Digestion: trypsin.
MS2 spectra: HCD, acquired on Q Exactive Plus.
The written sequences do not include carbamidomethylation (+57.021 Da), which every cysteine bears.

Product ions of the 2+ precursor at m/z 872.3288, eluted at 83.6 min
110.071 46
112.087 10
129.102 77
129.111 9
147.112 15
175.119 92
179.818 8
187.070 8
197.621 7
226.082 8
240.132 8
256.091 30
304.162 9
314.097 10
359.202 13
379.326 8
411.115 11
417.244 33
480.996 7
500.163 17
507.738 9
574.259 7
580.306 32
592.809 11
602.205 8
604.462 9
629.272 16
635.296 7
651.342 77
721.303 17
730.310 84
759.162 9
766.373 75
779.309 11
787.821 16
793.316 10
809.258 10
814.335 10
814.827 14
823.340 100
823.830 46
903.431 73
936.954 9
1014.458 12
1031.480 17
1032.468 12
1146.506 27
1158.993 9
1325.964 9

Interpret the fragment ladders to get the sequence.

Precursor m/z 872.3288 at 2+ works out to 1742.643 Da neutral mass.

From the C-terminus, the y series, with water plus one proton (19.018) as its origin:
y1 175.119: +156.101 = R
y2 304.162: +129.043 = E
y3 417.244: +113.082 = L/I
y4 580.306: +163.062 = Y
y5 651.342: +71.036 = A
y6 766.373: +115.031 = D
y7 903.431: +137.058 = H
y8 1031.480: +128.049 = Q
y9 1146.506: +115.026 = D
From the last y ion up to MH+: 597.14 = an unread stretch

Result: {597.14}DQHDAYLER, incomplete where a mass is shown. Read L as L or I.

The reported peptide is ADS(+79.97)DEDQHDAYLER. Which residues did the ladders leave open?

ADS(+79.97)DE accounts for the 597.14 gap (calc. 597.132).
Total: 1742.642 Da calculated, 1742.643 Da from the precursor.

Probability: 99%
Fragment annotation: 823.340 p-H3PO4(2+), 175.119 y1, 730.310 y12-H3PO4(2+), 651.342 y5, 766.373 y6, 903.431 y7, 110.071 immonium H, 417.244 y3, 580.306 y4, 256.091 b3-H3PO4, 1146.506 y9, 500.163 b5-H3PO4, 1031.480 y8, 629.272 y10-H2O(2+), 787.821 y13-H3PO4(2+), 1014.458 y8-NH3, 779.309 y12(2+), 112.087 immonium R-NH3, 304.162 y2, 507.738 y8-NH3(2+), 187.070 b2